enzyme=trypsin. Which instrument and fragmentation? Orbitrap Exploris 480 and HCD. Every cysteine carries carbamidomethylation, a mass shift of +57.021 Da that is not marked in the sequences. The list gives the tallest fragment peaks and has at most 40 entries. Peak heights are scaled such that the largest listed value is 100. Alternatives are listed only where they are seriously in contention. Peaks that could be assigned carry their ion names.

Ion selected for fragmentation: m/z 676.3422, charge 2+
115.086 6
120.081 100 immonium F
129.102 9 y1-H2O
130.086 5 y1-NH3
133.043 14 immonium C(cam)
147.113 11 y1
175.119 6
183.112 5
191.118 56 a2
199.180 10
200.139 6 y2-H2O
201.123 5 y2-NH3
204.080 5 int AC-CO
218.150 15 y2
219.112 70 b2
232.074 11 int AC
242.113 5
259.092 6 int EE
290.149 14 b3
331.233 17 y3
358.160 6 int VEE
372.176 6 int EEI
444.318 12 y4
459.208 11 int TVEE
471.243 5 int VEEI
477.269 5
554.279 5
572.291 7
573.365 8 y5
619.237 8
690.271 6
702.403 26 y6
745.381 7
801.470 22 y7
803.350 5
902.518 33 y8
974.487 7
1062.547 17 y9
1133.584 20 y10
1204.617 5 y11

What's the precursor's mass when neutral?
Taking the proton mass 1.00728 off the m/z and then multiplying by 2 gives 1350.670 Da.

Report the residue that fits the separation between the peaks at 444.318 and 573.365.
The step is 129.047; glutamate (E) has residue mass 129.043 and matches it.

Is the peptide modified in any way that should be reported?
No, there is none to report.

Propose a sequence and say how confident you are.
  FAACTVEEILAK (confidence 0.90)

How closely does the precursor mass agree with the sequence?
The deviation from the calculated m/z of 676.3499 is -11.5 ppm.

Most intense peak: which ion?
Peak m/z 120.081 -> immonium F: the immonium ion of phenylalanine.

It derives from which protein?
182 kDa tankyrase-1-binding protein (Tnks1bp1, P58871), residues 156 to 167.